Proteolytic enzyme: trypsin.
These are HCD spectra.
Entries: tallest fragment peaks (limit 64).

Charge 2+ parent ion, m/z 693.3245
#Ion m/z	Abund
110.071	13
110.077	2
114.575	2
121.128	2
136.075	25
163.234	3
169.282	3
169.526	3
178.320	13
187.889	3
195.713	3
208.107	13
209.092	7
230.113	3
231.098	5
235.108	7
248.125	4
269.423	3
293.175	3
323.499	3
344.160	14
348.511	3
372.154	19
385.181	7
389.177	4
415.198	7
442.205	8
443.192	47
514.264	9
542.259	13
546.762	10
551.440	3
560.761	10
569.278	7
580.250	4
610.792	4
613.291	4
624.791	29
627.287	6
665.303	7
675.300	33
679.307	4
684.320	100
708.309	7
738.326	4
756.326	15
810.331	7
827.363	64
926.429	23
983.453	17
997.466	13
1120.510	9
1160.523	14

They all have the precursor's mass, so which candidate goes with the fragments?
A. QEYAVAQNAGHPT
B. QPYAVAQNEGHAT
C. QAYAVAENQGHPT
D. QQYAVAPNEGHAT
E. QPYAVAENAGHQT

Option: E; peptide: QPYAVAENAGHQT. The counts of b and y ions that match are 0 for A, 7 for B, 0 for C, 1 for D and 10 for E.

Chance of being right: 99%
Fragment assignments: 110.07 [imm(H)], 136.08 [imm(Y)], 208.11 [b2-H2O], 209.09 [b2-NH3], 230.11 [y2-H2O], 231.10 [y2-NH3], 235.11 [int. YA], 248.13 [y2], 372.15 [b3-NH3], 385.18 [y3], 389.18 [b3], 442.21 [y4], 443.19 [b4-NH3], 542.26 [b5-NH3], 560.76 [b11-H2O++], 613.29 [b6-NH3], 624.79 [b12-H2O++], 627.29 [y6], 684.32 [parent-H2O++], 738.33 [y7-H2O], 756.33 [y7], 810.33 [y8-NH3], 827.36 [y8], 926.43 [y9], 983.45 [b10-H2O], 997.47 [y10], 1120.51 [b11-H2O], 1160.52 [y11]